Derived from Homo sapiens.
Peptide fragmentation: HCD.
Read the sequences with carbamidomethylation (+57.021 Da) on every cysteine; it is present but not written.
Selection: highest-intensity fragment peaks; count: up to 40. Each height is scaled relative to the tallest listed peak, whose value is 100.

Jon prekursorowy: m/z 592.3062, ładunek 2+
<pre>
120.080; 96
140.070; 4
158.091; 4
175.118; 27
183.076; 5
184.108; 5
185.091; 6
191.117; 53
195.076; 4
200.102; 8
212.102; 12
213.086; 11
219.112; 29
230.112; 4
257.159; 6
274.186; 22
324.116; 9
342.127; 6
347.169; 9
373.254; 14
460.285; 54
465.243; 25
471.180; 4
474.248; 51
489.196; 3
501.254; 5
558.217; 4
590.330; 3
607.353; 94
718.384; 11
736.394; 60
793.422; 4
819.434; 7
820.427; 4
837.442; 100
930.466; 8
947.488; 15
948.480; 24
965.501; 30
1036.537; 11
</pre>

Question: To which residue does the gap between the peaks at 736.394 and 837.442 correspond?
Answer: The interval measures 101.048 and matches threonine (T), residue mass 101.048.

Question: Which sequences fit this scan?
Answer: FAQTEFSVVR, 0.99

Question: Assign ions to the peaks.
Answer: 175.118: y1 +R, 274.186: y2 +V, 373.254: y3 +V, 460.285: y4 +S, 607.353: y5 +F, 736.394: y6 +E, 837.442: y7 +T, 965.501: y8 +Q, 1036.537: y9 +A, 219.112: b2 +FA, 347.169: b3 +Q, 158.091: y1-NH3, 257.159: y2-NH3, 590.330: y5-NH3, 718.384: y6-H2O, 819.434: y7-H2O, 947.488: y8-H2O, 948.480: y8-NH3, 474.248: y8-H2O^2, 191.117: a2, 200.102: internal AQ, 212.102: internal QT-H2O, 230.112: internal QT, 120.080: F immonium

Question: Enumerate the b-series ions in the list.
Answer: b2 and b3.

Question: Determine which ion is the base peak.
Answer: The identity of the m/z 837.442 peak is y7: the last 7 residues (TEFSVVR), charge 1+.